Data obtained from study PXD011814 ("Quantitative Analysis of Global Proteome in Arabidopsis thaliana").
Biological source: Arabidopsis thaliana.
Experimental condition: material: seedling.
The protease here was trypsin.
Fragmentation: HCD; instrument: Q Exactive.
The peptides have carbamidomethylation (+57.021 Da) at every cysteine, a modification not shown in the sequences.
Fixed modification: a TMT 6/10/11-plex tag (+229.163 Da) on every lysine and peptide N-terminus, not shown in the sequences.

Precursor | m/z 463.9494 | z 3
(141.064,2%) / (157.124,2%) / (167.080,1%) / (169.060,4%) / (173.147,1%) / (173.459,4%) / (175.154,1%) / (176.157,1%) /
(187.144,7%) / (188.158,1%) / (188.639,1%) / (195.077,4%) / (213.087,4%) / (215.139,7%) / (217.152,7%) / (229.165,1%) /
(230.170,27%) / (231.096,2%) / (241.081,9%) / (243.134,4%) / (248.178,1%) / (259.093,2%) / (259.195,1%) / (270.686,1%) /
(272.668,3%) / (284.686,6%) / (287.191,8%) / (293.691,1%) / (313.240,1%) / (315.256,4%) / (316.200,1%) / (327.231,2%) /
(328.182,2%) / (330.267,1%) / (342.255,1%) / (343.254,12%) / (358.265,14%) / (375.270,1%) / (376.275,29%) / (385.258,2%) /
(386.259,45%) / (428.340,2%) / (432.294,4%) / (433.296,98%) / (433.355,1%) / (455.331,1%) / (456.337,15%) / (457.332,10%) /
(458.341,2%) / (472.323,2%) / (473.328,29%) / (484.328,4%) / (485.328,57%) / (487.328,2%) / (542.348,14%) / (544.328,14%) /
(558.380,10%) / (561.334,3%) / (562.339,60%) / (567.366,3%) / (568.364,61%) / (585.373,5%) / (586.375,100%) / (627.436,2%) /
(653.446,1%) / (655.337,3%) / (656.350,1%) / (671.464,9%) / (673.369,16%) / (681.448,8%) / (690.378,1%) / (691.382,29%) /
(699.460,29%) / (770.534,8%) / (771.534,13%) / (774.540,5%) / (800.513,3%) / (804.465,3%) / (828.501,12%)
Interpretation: GVVTLEEGK (confident, 99%)
Mods: only the fixed ones
Formula: C56[13C]8H110N12[15N]2O19
Calculated monoisotopic mass: 1388.8281 Da
Matched intensity: 78%
Backbone bonds with an ion: 8 of 8
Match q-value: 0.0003
Residues the ladder does not order: none
Annotation:
b4+: 586.375
y2+: 433.296
b4-H2O+: 568.364
y3+: 562.339
b3+: 485.328
b2+: 386.259
b5+: 699.460
y1+: 376.275
y4+: 691.382
tag ion: 230.170
y4-H2O+: 673.369
a2+: 358.265
y3-H2O+: 544.328
b6+: 828.501
a4+: 558.380
a3+: 457.332
a5+: 671.464
internal EE-H2O: 241.081
b5-H2O+: 681.448
b1+: 287.191
internal TL-CO: 187.144
internal TL: 215.139
y2++: 217.152
internal LE: 243.134
y5+: 804.465
y3-H2O++: 272.668
internal EE: 259.093
internal EE-CO: 231.096
y1++: 188.639
a1+: 259.195